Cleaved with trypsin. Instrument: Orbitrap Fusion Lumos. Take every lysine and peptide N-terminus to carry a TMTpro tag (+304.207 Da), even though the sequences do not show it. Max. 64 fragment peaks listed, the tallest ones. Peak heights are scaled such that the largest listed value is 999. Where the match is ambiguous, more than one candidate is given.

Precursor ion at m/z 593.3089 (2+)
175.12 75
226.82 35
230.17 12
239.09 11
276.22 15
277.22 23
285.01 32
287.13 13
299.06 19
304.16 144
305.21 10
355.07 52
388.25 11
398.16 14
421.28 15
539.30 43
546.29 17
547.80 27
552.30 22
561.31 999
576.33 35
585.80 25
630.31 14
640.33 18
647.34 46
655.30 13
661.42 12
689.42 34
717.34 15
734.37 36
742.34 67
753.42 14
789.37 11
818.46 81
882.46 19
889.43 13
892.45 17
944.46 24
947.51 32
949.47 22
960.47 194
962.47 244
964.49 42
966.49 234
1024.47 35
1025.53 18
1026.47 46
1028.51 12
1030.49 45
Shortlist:
- M(ox)STIEER: 90%
Modified residues: oxidation on M1
Chemical formula: C42[13C]7H85N11[15N]2O18S
Assignments:
175.12 75 y1
226.82 35 ?
230.17 12 ?
239.09 11 ?
276.22 15 ?
277.22 23 ?
285.01 32 ?
287.13 13 y2-NH3
299.06 19 ?
304.16 144 y2
305.21 10 cleaved tag
355.07 52 ?
388.25 11 ?
398.16 14 ?
421.28 15 ?
539.30 43 ?
546.29 17 y4
547.80 27 ?
552.30 22 ?
561.31 999 precursor-CH4SO(2+)
576.33 35 b3-CH4SO
585.80 25 ?
630.31 14 y5-NH3
640.33 18 b3
647.34 46 y5
655.30 13 ?
661.42 12 ?
689.42 34 b4-CH4SO
717.34 15 y6-NH3
734.37 36 y6
742.34 67 ?
753.42 14 b4
789.37 11 ?
818.46 81 b5-CH4SO
882.46 19 b5
889.43 13 ?
892.45 17 ?
944.46 24 ?
947.51 32 ?
949.47 22 ?
960.47 194 ?
962.47 244 ?
964.49 42 ?
966.49 234 ?
1024.47 35 ?
1025.53 18 ?
1026.47 46 ?
1028.51 12 ?
1030.49 45 ?